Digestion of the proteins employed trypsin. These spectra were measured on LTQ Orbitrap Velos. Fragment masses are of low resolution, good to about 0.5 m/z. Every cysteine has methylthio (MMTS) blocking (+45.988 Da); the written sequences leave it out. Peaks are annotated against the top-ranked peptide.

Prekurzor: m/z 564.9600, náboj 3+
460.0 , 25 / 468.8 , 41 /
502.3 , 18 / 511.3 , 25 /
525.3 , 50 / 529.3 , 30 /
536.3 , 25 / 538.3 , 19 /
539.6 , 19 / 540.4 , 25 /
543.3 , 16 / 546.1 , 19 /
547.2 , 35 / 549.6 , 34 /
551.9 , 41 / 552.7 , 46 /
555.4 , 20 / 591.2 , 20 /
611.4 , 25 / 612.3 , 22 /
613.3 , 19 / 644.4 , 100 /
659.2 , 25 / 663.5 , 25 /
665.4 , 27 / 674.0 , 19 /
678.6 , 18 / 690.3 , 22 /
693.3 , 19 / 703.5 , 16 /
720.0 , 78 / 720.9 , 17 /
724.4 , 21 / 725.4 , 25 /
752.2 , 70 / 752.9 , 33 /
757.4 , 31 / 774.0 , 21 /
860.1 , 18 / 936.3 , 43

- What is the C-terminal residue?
  It is lysine (K).

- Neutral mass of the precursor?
  Take the m/z, subtract 1.00728, multiply what remains by 3, and you get 1691.858 Da.

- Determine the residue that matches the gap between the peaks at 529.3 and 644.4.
  That is a gap of 115.1, so it matches aspartate (D) (residue mass 115.0).

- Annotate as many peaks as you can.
  468.8,b7^2
502.3,y9^2
525.3,b8^2 or b4-H2O
529.3,y5
543.3,b4
611.4,b10^2
644.4,y6
690.3,b5
724.4,b12^2
725.4,y12^2
757.4,y7
774.0,b13^2
936.3,b7

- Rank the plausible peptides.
  DKIWM[Oxidation]MDIDGLLVK
Reliability: 90%
Not ruled out: DKIWMM[Oxidation]DIDGLLVK (prob. 10%)
The site of the modification is ambiguous.